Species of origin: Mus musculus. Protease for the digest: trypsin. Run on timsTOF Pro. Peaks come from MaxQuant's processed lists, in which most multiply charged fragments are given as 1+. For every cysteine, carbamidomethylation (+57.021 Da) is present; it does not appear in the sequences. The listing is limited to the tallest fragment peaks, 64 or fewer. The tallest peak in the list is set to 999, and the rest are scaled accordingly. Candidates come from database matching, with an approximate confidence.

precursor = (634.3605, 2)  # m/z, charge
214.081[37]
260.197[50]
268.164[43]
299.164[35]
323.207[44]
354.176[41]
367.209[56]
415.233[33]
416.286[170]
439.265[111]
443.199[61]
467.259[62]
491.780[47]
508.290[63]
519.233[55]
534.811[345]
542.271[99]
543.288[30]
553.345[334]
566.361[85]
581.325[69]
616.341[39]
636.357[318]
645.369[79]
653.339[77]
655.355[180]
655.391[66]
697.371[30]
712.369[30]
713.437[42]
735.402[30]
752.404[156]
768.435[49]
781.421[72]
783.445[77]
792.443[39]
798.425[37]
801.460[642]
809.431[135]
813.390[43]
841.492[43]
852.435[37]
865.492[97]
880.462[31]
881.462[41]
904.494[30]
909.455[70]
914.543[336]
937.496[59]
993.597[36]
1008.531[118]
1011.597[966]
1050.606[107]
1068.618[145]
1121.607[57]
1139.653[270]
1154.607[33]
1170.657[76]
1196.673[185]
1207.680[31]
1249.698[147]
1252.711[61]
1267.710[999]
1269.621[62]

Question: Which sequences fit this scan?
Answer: AGAGPLFTHGVIK, probability 0.99

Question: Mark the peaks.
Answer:
mz,ion
260.197,y2 +IK
416.286,y4 +GV
553.345,y5 +H
801.460,y7 +FT
914.543,y8 +L
1011.597,y9 +P
1068.618,y10 +G
534.811,y10 2+
1139.653,y11 +A
1196.673,y12 +G
354.176,b5
467.259,b6 +L
852.435,b9 +FTH
909.455,b10 +G
1008.531,b11 +V
1121.607,b12 +I
783.445,y7-H2O
1050.606,y10-H2O
697.371,b8-H2O
439.265,a6
881.462,a10
1267.710,prec
268.164,int. GPL
415.233,int. GPLF
653.339,int. PLFTHG

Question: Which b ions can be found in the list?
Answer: b5, b6, b9, b10, b11 and b12.

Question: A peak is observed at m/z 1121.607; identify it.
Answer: You are looking at b12 at m/z 1121.607, which corresponds to the first 12 residues (AGAGPLFTHGVI), charge 1+.